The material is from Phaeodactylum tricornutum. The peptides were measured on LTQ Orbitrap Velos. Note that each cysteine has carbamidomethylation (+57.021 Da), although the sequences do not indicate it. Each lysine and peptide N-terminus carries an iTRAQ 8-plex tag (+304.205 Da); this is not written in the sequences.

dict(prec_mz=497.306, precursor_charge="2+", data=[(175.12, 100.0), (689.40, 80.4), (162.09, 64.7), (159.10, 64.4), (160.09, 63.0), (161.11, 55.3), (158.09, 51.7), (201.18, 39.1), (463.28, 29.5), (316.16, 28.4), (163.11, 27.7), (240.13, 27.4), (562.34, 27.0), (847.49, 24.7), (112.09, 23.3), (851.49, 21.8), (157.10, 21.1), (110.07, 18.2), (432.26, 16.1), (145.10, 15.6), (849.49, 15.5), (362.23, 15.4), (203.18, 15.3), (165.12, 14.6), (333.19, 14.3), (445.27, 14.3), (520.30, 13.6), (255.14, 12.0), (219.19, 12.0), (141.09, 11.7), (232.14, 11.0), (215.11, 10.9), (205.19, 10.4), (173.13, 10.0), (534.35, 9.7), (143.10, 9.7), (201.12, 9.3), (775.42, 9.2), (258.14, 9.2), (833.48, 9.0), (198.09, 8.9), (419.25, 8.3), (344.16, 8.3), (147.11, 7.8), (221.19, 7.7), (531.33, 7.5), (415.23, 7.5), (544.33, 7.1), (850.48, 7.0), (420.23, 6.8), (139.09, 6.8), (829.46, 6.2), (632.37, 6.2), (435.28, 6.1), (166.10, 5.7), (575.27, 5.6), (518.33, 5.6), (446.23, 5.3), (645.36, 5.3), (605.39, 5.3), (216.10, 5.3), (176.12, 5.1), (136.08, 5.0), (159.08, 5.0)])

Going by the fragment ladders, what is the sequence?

The neutral mass calculated from the precursor m/z 497.306 and charge 2+ is 992.597 Da.

The y ions, taken from the C-terminus, build up from water plus a proton (19.018):
y1 175.12: +156.10 = R
y2 232.14: +57.02 = G
y3 333.19: +101.05 = T
y4 432.26: +99.07 = V
y6 632.37: +200.11 = a gap that could be L/I + S, or T + V
From the final y ion to the full peptide (MH+): 361.23 = G with the terminal +304.21

b ladder, starting at 1.007 for a proton, read from the N-terminus:
b1 362.23: +361.22 = G with the terminal +304.21
b2 463.28: +101.05 = T
b3 562.34: +99.06 = V

We match the spectrum to GTVVTGR, calculated mass 992.592 Da.

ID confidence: 90%
Fragment matches:
112.09 → Imm-R-NH3
158.09 → y1-NH3+
175.12 → y1+
176.12 → y1+ iso1
215.11 → y2-NH3+
232.14 → y2+
240.13 → internal VTG-H2O
258.14 → internal VTG
316.16 → y3-NH3+
333.19 → y3+
362.23 → b1+
415.23 → y4-NH3+
432.26 → y4+
435.28 → a2+
445.27 → b2-H2O+
463.28 → b2+
534.35 → a3+
562.34 → b3+
632.37 → y6+